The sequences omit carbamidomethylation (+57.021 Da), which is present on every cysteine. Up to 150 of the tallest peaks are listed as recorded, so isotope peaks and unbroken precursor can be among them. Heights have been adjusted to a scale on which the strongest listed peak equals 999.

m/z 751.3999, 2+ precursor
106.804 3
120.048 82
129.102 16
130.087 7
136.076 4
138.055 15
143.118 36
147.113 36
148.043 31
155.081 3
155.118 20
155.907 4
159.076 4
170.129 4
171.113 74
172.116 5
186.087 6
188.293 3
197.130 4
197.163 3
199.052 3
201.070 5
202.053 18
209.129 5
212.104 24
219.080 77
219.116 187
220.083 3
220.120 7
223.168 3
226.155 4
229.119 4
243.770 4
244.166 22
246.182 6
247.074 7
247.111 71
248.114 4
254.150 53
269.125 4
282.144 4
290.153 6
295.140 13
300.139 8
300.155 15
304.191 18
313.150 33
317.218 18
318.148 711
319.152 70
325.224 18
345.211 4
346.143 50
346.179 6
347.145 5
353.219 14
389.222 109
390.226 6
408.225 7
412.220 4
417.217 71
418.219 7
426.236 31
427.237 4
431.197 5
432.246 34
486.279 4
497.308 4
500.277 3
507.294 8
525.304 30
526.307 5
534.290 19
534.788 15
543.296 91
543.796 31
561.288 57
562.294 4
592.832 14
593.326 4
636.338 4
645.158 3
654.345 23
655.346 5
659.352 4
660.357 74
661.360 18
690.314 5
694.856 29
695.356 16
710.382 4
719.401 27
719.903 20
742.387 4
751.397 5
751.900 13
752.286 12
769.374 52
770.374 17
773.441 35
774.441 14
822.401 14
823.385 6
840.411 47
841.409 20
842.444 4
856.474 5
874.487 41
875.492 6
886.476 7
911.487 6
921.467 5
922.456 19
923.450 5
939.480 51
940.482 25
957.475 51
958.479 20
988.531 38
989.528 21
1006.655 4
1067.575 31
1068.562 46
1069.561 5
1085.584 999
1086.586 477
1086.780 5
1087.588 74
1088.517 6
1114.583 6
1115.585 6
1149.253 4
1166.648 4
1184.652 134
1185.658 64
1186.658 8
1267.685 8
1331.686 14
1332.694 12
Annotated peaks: y1 147.113 | y2 246.182 | y3 317.218 | y4 432.246 | y5 561.288 | y6 660.357 | y7 773.441 | y8 874.487 | y9 988.531 | y10 1085.584 | y10(2+) 543.296 | y11 1184.652 | y11(2+) 592.832 | y12 1331.686 | b2 171.113 | b3 318.148 | b4 417.217 | b8 842.444 | y1-H2O 129.102 | y1-NH3 130.087 | y8-H2O 856.474 | y10-H2O 1067.575 | y10-NH3 1068.562 | y10-H2O(2+) 534.290 | y11-H2O 1166.648 | y12-CH4SO 1267.685 | b3-CH4SO 254.150 | b3-H2O 300.139 | b4-CH4SO 353.219 | a2 143.118 | a3 290.153 | a4 389.222 | prec-CH4SO(2+) 719.401 | prec(2+) 751.397 | int(VP) 197.130 | int(PN) 212.104 | int(AM[+15.9949]) 219.080 | int(M[+15.9949]V-CO) 219.116 | int(VE) 229.119 | int(M[+15.9949]V) 247.111 | int(PNT-H2O) 295.140 | int(PNT) 313.150 | int(VPNT) 412.220 | int(PNTI) 426.236 | int(PNTIV) 525.304 | int(PNTIVE) 654.345 | b2 iso1 172.116 | int(AM[+15.9949]) iso1 220.083 | int(M[+15.9949]V-CO) iso1 220.120 | int(M[+15.9949]V) iso1 248.114 | b3 iso1 319.152 | a4 iso1 390.226 | b4 iso1 418.219 | int(PNTI) iso1 427.237 | int(PNTIV) iso1 526.307 | y10-H2O(2+) iso1 534.788 | y10(2+) iso1 543.796 | y5 iso1 562.294 | int(PNTIVE) iso1 655.346 | y6 iso1 661.360 | prec-CH4SO(2+) iso1 719.903 | y7 iso1 774.441 | y8 iso1 875.492 | y9 iso1 989.528 | y10-NH3 iso1 1069.561 | y10 iso1 1086.586 | y10 iso2 1087.588 | y11 iso1 1185.658 | y11 iso2 1186.658 | y12 iso1 1332.694
Assignment: VAM[+15.9949]VPNTIVEDAVK
Probability correct: 99%
Other contenders: -
Modified residues: oxidation on M3; Elemental formula: C65H112N16O22S; Monoisotopic mass: 1500.7858 Da; Share of listed intensity explained: 83%; Bonds covered: 12 of 13; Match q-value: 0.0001; Organism: Synechocystis sp.; Precursor neutral mass: 1500.785 Da
Probable co-eluting peptide: IADLMPAVGSDQQR (2+, m/z 750.88): b3 300.155 | y6 690.314 | y9 957.475 | y10 1088.517

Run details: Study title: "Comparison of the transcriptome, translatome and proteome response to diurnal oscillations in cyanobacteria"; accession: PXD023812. The analysed material came from Synechocystis sp. PCC 6803 substr. GT-I. Sample details: strain: PCC 6803 substrain GT-I; material: cells; medium: BG-11; setting: turbidostat photobioreactor, artificial day-night light regime, 7% CO2. Digestion: trypsin. Measured on Q Exactive HF (HCD).